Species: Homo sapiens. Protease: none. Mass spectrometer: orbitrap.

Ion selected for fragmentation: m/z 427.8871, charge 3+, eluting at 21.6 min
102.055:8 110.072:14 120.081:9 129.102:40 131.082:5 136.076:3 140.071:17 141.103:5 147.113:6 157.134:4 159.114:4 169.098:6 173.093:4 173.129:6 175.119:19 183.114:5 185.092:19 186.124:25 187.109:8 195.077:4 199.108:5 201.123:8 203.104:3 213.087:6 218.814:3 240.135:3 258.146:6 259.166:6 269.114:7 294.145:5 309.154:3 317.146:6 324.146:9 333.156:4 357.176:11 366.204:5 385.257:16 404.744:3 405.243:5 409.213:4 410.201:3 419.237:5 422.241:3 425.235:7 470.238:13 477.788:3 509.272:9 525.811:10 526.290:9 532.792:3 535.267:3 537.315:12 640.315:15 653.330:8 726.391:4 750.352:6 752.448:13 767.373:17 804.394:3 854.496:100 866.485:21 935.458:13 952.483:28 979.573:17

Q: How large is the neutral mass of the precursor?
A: The neutral mass is 1280.639 Da, from (m/z − 1.00728) × 3.

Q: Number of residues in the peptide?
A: 12 residues long.

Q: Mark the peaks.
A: y_1 +K = 147.11, y_3 +FQ = 422.24, y_4 +S = 509.27, y_6 +GS = 653.33, y_7 +N = 767.37, y_9 +GK = 952.48, y_10++ +V = 526.29, b_5++ = 258.15, y_1-H2O = 129.10, y_7-NH3 = 750.35, y_9-NH3 = 935.46, b_2-H2O = 213.09, a_1 = 102.06, a_2 = 203.10, immonium F = 120.08

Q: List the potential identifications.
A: ETVGKNGSSFQK - 99%
Likely also present: ETALNSKAYKR (3+, m/z 427.57): y_1 = 175.12, y_4 = 537.32, y_6 = 752.45, y_7 = 866.49, y_8 = 979.57